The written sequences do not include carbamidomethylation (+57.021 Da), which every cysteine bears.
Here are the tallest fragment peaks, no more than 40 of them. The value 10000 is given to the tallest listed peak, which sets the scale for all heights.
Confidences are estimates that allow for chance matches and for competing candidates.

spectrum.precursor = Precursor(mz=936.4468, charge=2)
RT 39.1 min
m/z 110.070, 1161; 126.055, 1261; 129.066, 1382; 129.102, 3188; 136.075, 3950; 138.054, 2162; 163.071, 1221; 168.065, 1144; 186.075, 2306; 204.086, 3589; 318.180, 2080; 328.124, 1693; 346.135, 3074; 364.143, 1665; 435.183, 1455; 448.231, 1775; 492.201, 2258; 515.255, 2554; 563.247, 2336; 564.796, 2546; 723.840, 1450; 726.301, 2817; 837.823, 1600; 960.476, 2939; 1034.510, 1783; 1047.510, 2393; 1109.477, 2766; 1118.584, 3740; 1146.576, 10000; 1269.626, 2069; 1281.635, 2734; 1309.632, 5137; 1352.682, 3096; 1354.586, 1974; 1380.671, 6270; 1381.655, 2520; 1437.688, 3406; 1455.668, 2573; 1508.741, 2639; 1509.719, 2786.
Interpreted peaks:
- y2, 163.071
- y5, 364.143
- y6, 435.183
- y7, 492.201
- y8, 563.247
- y9, 726.301
- b4, 448.231
- b10, 960.476
- b11, 1047.510
- b12, 1146.576
- b13, 1309.632
- b14, 1380.671
- b15, 1437.688
- b16, 1508.741
- y5-H2O, 346.135
- b11-H2O++, 515.255
- b12-H2O++, 564.796
- a12, 1118.584
- a14, 1352.682
- int(GA), 129.066
- immonium Y, 136.075
Interpretation: YGARPVSSAASVYAGAGGSGS - 0.90
Modified residues: none | Elemental formula: C79H122N24O29 | Calculated mass: 1870.8810 Da | Share of listed intensity explained: 62% | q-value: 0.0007 | Measured neutral mass: 1870.879 Da | Order not fixed by the main ion series: Y1-R4, P5-A10, G17-S19, G20-S21

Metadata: Species in the dataset: Homo sapiens and Mus musculus. No protease step here; the peptides were measured undigested. MS used: Q Exactive.